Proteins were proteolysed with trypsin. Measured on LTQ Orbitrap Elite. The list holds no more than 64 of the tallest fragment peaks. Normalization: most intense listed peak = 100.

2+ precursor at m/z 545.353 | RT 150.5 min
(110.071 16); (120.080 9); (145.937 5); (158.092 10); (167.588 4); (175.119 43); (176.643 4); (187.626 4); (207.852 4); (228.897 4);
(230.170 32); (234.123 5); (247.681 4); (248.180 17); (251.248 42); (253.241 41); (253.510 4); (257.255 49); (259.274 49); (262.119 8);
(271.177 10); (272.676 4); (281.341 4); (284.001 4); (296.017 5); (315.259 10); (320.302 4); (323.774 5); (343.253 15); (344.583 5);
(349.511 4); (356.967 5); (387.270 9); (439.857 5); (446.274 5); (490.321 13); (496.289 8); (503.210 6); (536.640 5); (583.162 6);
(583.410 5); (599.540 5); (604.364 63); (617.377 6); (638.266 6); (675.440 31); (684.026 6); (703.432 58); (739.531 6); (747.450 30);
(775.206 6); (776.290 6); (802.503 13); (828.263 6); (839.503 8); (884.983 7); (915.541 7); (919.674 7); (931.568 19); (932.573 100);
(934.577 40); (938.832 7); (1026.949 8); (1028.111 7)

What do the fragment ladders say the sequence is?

Taking the precursor at m/z 545.353 with its charge of 2+, we get a neutral mass of 1088.691 Da.

Starting from water plus a proton (19.018), the y series reads from the C-terminus:
y1 175.119: +156.101 = R
y3 387.270: +212.151 = a gap consistent with L/I + V
y? 747.450: +360.180 = an unassigned stretch
From: last y ion; to: whole peptide (MH+); difference: 342.25 = L/I with the terminal +229.16

b series | from N-terminus | start H+ (1.007):
b1 343.253: +342.246 = L/I with the terminal +229.16
b2 490.321: +147.068 = F
b3 604.364: +114.043 = N
b4 703.432: +99.068 = V
b5 802.503: +99.071 = V
Delta (MH+ - H2O - last b): 269.19 = a gap consistent with L/I + R

The complement of y 175.119 lies 113.08 from b 802.503: L/I

Match = (tmt)-LFNVVLR, mass (calc.) = 1088.691 Da. Telling L from I takes more than these masses.

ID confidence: near certain
Peaks accounted for: y1 (175.119), y3 (387.270), y6 (747.450), b1 (343.253), b2 (490.321), b3 (604.364), b4 (703.432), b5 (802.503), y1-NH3 (158.092), y2-NH3 (271.177), a1 (315.259), a4 (675.440), F immonium (120.080), tag ion (230.170)